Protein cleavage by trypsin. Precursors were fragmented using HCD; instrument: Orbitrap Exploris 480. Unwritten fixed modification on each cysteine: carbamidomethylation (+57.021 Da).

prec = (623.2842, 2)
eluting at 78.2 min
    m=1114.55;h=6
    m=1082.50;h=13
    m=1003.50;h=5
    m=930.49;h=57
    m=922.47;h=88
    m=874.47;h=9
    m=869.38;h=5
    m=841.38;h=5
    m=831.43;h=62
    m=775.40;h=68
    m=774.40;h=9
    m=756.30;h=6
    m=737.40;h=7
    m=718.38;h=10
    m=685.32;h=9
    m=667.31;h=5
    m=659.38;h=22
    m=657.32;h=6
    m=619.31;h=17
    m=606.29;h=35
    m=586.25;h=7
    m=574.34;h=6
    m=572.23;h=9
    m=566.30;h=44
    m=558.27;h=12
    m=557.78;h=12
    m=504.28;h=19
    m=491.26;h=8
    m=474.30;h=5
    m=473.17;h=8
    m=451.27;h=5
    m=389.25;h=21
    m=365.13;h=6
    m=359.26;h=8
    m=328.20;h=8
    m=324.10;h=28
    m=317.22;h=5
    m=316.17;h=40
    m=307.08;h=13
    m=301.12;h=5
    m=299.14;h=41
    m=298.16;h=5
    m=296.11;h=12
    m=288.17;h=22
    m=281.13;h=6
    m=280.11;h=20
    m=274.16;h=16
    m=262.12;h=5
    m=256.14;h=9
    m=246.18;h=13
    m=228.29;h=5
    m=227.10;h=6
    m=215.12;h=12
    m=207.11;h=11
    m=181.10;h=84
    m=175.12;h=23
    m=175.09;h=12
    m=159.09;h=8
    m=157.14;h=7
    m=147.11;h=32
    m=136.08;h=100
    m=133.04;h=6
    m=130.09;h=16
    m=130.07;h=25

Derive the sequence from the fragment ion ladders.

Precursor record: m/z 623.2842 | charge 2+ | neutral mass 1244.554 Da.

Starting from water plus a proton (19.018), the y series reads from the C-terminus:
y1 175.12: +156.10 = R
y3 389.25: +214.13 = a gap that may be L/I + T (this step gives no order)
y4 504.28: +115.03 = D
y5 619.31: +115.03 = D
y6 718.38: +99.07 = V
y7 775.40: +57.02 = G
y8 922.47: +147.07 = F
y9 1082.50: +160.03 = C(+57.02)
What remains between the final y ion and the whole peptide (MH+)? 163.06 = Y

These singly charged ions give only part of the sequence: YCFGVDD(214.13 Da)R.

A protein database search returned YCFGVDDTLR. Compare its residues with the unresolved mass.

214.13 = TL (calculated 214.132)
Calculated mass 1244.550 Da; observed 1244.554 Da.

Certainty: high
Peak assignments: 175.12 y1+, 389.25 y3+, 504.28 y4+, 619.31 y5+, 718.38 y6+, 775.40 y7+, 922.47 y8+, 1082.50 y9+, 324.10 b2+, 296.11 a2+, 365.13 internal-CFG, 133.04 imm(C(cam)), 136.08 imm(Y)